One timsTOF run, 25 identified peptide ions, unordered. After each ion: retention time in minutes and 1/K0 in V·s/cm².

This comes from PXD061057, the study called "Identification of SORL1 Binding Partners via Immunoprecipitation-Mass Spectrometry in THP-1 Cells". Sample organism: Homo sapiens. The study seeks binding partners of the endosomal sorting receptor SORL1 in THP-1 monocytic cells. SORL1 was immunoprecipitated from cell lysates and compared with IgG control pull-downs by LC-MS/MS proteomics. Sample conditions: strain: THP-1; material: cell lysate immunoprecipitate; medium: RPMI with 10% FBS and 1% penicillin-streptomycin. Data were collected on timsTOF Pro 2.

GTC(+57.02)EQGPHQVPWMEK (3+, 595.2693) RT 30.6 min; 1/K0 = 0.786
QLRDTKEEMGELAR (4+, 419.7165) RT 23.6 min; 1/K0 = 0.754
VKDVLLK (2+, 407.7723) RT 17.9 min; 1/K0 = 0.752
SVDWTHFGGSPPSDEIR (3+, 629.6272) RT 45.4 min; 1/K0 = 0.805
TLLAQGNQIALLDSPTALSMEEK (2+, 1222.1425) RT 63.4 min; 1/K0 = 1.315
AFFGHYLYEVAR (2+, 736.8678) RT 47.9 min; 1/K0 = 1.031
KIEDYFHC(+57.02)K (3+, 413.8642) RT 25.0 min; 1/K0 = 0.706
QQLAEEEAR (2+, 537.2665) RT 14.9 min; 1/K0 = 0.863
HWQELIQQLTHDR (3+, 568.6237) RT 48.9 min; 1/K0 = 0.820
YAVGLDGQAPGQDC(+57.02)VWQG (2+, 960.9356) RT 53.2 min; 1/K0 = 1.095
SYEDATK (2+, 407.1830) RT 5.9 min; 1/K0 = 0.753
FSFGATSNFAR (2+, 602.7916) RT 42.3 min; 1/K0 = 0.901
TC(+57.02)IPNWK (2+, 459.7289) RT 30.1 min; 1/K0 = 0.763
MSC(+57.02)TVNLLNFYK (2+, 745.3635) RT 56.5 min; 1/K0 = 0.998
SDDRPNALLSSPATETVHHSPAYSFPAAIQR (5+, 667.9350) RT 46.3 min; 1/K0 = 0.929
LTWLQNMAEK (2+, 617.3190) RT 45.9 min; 1/K0 = 0.911
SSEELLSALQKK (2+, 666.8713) RT 35.0 min; 1/K0 = 0.980
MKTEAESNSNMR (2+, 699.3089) RT 11.0 min; 1/K0 = 0.953
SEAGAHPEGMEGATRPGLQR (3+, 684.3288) RT 21.5 min; 1/K0 = 0.938
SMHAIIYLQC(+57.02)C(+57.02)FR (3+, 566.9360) RT 47.9 min; 1/K0 = 0.801
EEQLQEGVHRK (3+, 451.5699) RT 10.4 min; 1/K0 = 0.715
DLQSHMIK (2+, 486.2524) RT 20.6 min; 1/K0 = 0.823
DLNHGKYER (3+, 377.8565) RT 3.0 min; 1/K0 = 0.709
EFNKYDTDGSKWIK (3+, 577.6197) RT 30.8 min; 1/K0 = 0.847
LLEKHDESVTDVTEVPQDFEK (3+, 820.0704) RT 42.6 min; 1/K0 = 0.924